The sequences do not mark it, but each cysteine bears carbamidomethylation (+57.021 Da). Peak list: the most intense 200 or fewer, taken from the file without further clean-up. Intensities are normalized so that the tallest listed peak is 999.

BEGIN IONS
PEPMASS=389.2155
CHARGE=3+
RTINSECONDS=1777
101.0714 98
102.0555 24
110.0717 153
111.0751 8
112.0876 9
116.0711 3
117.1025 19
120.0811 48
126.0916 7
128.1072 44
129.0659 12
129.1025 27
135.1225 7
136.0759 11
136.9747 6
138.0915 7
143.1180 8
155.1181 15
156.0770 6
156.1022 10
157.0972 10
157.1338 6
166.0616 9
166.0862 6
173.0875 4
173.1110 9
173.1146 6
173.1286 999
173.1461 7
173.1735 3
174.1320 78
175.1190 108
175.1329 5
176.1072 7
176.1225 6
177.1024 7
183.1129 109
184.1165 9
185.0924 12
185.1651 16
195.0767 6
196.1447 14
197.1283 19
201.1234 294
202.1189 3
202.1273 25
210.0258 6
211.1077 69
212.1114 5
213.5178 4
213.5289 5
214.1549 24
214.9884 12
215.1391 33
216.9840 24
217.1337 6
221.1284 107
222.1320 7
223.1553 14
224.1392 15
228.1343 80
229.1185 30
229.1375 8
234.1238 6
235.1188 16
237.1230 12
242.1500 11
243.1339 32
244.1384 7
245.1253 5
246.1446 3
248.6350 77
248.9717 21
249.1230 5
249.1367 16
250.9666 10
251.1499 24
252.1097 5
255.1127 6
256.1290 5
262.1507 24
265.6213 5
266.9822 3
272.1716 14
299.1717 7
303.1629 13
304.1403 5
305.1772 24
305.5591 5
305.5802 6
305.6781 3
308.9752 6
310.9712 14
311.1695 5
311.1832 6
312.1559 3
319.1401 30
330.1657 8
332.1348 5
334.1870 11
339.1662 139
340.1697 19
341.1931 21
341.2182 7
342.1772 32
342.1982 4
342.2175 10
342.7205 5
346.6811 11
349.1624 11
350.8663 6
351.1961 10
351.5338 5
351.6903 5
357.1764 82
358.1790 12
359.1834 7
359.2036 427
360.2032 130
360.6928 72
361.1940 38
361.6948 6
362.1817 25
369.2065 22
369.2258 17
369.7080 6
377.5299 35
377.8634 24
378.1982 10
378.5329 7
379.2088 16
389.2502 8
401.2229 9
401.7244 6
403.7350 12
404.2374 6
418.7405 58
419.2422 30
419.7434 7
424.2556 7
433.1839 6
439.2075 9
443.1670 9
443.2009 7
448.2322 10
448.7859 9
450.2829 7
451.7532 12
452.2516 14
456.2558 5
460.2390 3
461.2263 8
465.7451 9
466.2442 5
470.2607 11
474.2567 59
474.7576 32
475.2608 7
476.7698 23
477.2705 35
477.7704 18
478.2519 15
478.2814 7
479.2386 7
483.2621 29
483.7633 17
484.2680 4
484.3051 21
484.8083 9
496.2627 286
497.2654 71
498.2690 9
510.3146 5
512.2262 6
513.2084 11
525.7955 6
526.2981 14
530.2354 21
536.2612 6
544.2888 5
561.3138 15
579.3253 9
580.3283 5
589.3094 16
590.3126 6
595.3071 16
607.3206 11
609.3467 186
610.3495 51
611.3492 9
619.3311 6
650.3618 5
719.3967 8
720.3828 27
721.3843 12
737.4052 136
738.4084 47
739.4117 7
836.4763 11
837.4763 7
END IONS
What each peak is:
175.1190 → y(1)
262.1507 → y(2)
359.2036 → y(3)
496.2627 → y(4)
248.6350 → y(4) 2+
609.3467 → y(5)
305.1772 → y(5) 2+
737.4052 → y(6)
369.2065 → y(6) 2+
836.4763 → y(7)
418.7405 → y(7) 2+
483.2621 → y(8) 2+
360.2032 → y(9) 3+
201.1234 → b(2)
330.1657 → b(3)
244.1384 → y(2)-H2O
245.1253 → y(2)-NH3
341.1931 → y(3)-H2O
342.1772 → y(3)-NH3
478.2519 → y(4)-H2O
479.2386 → y(4)-NH3
719.3967 → y(6)-H2O
720.3828 → y(6)-NH3
360.6928 → y(6)-NH3 2+
474.2567 → y(8)-H2O 2+
183.1129 → b(2)-H2O
312.1559 → b(3)-H2O
173.1286 → a(2)
157.0972 → int. PS-CO
185.0924 → int. PS
211.1077 → int. EV-H2O
214.1549 → int. QI-CO
215.1391 → int. LE-CO
223.1553 → int. IH-CO
228.1343 → int. VQ
229.1185 → int. EV
235.1188 → int. HP
242.1500 → int. QI
243.1339 → int. LE
251.1499 → int. IH
339.1662 → int. EVQ-H2O
341.2182 → int. VQI
357.1764 → int. EVQ
379.2088 → int. QIH
470.2607 → int. LEVQ
101.0714 → imm. Q
102.0555 → imm. E
110.0717 → imm. H
112.0876 → imm. R-NH3
111.0751 → imm. H iso1
174.1320 → a(2) iso1
176.1225 → y(1) iso1
184.1165 → b(2)-H2O iso1
202.1273 → b(2) iso1
212.1114 → int. EV-H2O iso1
229.1375 → int. VQ iso1
249.1367 → y(4) 2+ iso1
305.6781 → y(5) 2+ iso1
340.1697 → int. EVQ-H2O iso1
342.1982 → y(3)-H2O iso1
358.1790 → int. EVQ iso1
361.1940 → y(6)-NH3 2+ iso1
361.6948 → y(6)-NH3 2+ iso2
369.7080 → y(6) 2+ iso1
419.2422 → y(7) 2+ iso1
419.7434 → y(7) 2+ iso2
474.7576 → y(8)-H2O 2+ iso1
475.2608 → y(8)-H2O 2+ iso2
483.7633 → y(8) 2+ iso1
484.2680 → y(8) 2+ iso2
497.2654 → y(4) iso1
498.2690 → y(4) iso2
610.3495 → y(5) iso1
611.3492 → y(5) iso2
721.3843 → y(6)-NH3 iso1
738.4084 → y(6) iso1
739.4117 → y(6) iso2
837.4763 → y(7) iso1
Putative peptide: SLEVQIHPSR, 99%
Mods: none
Formula: C50H84N16O16
Precursor error: -0.4 ppm
Protein: Basement membrane-specific heparan sulfate proteoglycan core protein (Hspg2, Q05793)
Organism: Mus musculus
Peptide ends: one end was not made by the enzyme
Order taken from the database: none

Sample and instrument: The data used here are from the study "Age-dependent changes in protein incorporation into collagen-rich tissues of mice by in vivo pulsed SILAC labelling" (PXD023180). Sample: Mus musculus. Digestion: trypsin. MS2 fragmentation method: HCD.